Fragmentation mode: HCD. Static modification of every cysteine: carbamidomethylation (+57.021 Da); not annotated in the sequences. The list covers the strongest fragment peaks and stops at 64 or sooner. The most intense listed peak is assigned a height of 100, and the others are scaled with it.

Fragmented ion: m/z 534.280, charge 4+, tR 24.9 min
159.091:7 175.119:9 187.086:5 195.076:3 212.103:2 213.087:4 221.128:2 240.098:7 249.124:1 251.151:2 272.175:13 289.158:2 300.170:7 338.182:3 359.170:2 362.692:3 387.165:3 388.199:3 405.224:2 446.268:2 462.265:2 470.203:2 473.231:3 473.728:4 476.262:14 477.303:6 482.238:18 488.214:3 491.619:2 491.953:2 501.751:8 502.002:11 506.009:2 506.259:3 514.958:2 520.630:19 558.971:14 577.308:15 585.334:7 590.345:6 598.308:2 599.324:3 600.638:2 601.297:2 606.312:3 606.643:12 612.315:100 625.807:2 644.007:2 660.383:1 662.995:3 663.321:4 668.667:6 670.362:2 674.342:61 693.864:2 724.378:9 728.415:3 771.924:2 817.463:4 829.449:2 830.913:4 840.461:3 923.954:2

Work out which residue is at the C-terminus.
That is arginine (R).

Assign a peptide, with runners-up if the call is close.
LWCN(deam)SHRPELVRPALER
Confidence: almost certain
Alternative assignments: none in contention

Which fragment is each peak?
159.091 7 W immonium
175.119 9 y1+
187.086 5 unassigned
195.076 3 unassigned
212.103 2 unassigned
213.087 4 unassigned
221.128 2 unassigned
240.098 7 unassigned
249.124 1 unassigned
251.151 2 unassigned
272.175 13 a2+
289.158 2 unassigned
300.170 7 b2+
338.182 3 unassigned
359.170 2 unassigned
362.692 3 unassigned
387.165 3 unassigned
388.199 3 unassigned
405.224 2 unassigned
446.268 2 unassigned
462.265 2 unassigned
470.203 2 unassigned
473.231 3 unassigned
473.728 4 unassigned
476.262 14 unassigned
477.303 6 unassigned
482.238 18 unassigned
488.214 3 unassigned
491.619 2 y12+++
491.953 2 y12+++ isotope
501.751 8 unassigned
502.002 11 unassigned
506.009 2 y16++++
506.259 3 y16++++ isotope
514.958 2 unassigned
520.630 19 y13+++
558.971 14 y14+++
577.308 15 unassigned
585.334 7 y5+
590.345 6 y10++
598.308 2 unassigned
599.324 3 unassigned
600.638 2 unassigned
601.297 2 unassigned
606.312 3 unassigned
606.643 12 unassigned
612.315 100 y15+++
625.807 2 unassigned
644.007 2 unassigned
660.383 1 unassigned
662.995 3 unassigned
663.321 4 unassigned
668.667 6 unassigned
670.362 2 unassigned
674.342 61 y16+++
693.864 2 unassigned
724.378 9 unassigned
728.415 3 y12-NH3++
771.924 2 y13-NH3++
817.463 4 unassigned
829.449 2 unassigned
830.913 4 unassigned
840.461 3 unassigned
923.954 2 unassigned